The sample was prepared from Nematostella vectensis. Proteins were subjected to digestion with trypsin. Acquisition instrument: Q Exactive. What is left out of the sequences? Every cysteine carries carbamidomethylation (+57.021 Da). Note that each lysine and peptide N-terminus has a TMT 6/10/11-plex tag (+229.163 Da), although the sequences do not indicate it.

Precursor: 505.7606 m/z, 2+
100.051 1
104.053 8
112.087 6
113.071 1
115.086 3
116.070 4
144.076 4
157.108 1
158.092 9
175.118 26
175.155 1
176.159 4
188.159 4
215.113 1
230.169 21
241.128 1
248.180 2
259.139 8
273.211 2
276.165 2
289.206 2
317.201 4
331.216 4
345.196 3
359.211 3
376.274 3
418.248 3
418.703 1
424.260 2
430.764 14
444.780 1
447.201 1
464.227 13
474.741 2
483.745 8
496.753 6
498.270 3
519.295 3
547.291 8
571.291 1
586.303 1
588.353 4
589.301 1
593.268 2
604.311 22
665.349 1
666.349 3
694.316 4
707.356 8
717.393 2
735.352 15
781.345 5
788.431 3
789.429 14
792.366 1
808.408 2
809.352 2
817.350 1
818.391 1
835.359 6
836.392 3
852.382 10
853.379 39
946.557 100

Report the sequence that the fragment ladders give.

Taking the precursor at m/z 505.7606 with its charge of 2+, we get a neutral mass of 1009.507 Da.

y series, C-terminal end first, starting from the mass of water plus a proton (19.018):
y1 175.118: +156.100 = R
y2 276.165: +101.047 = T
y4 464.227: +188.062 = perhaps G + M, or S + T (order unknown)
y5 593.268: +129.041 = E
y6 694.316: +101.048 = T
Delta (MH+ - last y): 316.20 = S with the terminal +229.16

The b series is read from the N-terminus and starts from a proton (1.007):
b1 317.201: +316.194 = S with the terminal +229.16
b2 418.248: +101.047 = T
b3 547.291: +129.043 = E
b4 604.311: +57.020 = G
b5 735.352: +131.041 = M
b6 836.392: +101.040 = T
Going from the last b ion to the whole peptide (MH+ minus water): 156.11 = R

The peptide matched here is STEGMTR; its mass is calculated as 1009.507 Da.

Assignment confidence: secure
Peak identities: [(175.118, "y1"), (604.311, "b4"), (230.169, "tag ion"), (735.352, "b5"), (464.227, "y4"), (158.092, "y1-NH3"), (259.139, "y2-NH3"), (707.356, "a5"), (104.053, "imm M"), (547.291, "b3"), (112.087, "imm R-NH3"), (496.753, "prec-H2O^2"), (317.201, "b1"), (694.316, "y6"), (418.248, "b2"), (519.295, "a3"), (836.392, "b6"), (808.408, "a6"), (289.206, "a1"), (276.165, "y2"), (593.268, "y5"), (818.391, "b6-H2O"), (447.201, "y4-NH3"), (157.108, "y1-H2O"), (586.303, "b4-H2O")]